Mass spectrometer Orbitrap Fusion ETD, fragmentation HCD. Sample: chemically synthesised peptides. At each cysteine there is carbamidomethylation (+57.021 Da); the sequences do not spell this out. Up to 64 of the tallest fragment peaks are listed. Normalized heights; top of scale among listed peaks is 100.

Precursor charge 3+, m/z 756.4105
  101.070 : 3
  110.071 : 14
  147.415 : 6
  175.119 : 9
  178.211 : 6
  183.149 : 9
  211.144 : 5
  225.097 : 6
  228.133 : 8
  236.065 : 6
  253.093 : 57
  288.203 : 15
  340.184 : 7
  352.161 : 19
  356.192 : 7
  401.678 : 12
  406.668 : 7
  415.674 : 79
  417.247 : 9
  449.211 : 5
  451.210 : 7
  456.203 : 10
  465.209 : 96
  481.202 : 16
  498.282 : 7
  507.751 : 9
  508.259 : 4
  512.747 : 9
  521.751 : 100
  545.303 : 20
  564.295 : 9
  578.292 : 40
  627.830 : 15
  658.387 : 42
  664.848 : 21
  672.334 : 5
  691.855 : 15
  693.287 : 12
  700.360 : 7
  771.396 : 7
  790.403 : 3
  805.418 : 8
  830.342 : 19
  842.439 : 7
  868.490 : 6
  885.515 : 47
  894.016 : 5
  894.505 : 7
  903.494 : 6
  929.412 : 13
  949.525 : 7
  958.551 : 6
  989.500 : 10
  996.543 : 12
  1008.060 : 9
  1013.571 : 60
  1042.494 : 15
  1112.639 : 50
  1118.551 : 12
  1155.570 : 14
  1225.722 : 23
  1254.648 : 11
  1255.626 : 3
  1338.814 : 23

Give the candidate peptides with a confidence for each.
1. DHVEPDHVLIVQQVLQELR - 0.99

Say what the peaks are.
521.751 b9++ | 465.209 b8++ | 415.674 b7++ | 1013.571 y8 | 253.093 b2 | 1112.639 y9 | 885.515 y7 | 658.387 y5 | 578.292 b10++ | 1225.722 y10 | 1338.814 y11 | 545.303 y4 | 830.342 b7 | 352.161 b3 | 481.202 b4 | 691.855 b12++ | 288.203 y2 | 627.830 b11++ | 1042.494 b9 | 110.071 Imm-H | 1155.570 b10 | 929.412 b8 | 996.543 y8-NH3 | 693.287 b6 | 1254.648 b11 | 456.203 b8-H2O++ | 512.747 b9-H2O++ | 175.119 y1 | 1008.060 y17++ | 417.247 y3 | 228.133 int VQ | 805.418 b14++ | 949.525 y16-H2O++ | 406.668 b7-H2O++ | 356.192 int VQQ | 498.282 y8-H2O++ | 894.505 y15++ isotope | 868.490 y7-NH3 | 225.097 a2 | 894.016 y15++ | 449.211 int PDHV | 101.070 Imm-Q